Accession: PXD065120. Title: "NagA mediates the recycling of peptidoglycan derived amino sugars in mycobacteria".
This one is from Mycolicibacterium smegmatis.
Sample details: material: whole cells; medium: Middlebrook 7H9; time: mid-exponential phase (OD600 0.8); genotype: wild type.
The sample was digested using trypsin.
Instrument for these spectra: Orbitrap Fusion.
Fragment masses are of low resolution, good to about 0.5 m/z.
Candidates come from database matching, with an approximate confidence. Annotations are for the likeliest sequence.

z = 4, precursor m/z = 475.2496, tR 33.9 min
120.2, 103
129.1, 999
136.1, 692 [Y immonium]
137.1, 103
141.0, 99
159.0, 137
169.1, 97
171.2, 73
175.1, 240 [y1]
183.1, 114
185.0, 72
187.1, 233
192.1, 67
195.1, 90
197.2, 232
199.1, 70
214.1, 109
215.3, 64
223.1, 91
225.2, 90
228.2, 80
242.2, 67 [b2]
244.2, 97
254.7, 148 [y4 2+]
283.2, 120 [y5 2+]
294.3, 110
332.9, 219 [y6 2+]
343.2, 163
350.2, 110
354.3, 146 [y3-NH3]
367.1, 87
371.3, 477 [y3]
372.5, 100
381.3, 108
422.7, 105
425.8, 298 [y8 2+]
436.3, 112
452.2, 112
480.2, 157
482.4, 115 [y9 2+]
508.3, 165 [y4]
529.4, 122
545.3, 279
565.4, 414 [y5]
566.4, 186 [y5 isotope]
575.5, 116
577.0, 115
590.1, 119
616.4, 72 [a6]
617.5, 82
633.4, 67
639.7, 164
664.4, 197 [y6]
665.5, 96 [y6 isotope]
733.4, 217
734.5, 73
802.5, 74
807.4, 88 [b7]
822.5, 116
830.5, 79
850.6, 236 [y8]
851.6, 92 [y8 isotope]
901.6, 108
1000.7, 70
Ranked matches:
1) LKADESYQIGEVGHPVR 0.99
Theoretical neutral mass: 1896.9694 Da
Intensity explained: 40%
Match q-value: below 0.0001
Source protein: Pyruvate carboxylase (pca, I7G857)
Location: 43-59
Taxon: Mycolicibacterium smegmatis
Measured neutral mass: 1896.969 Da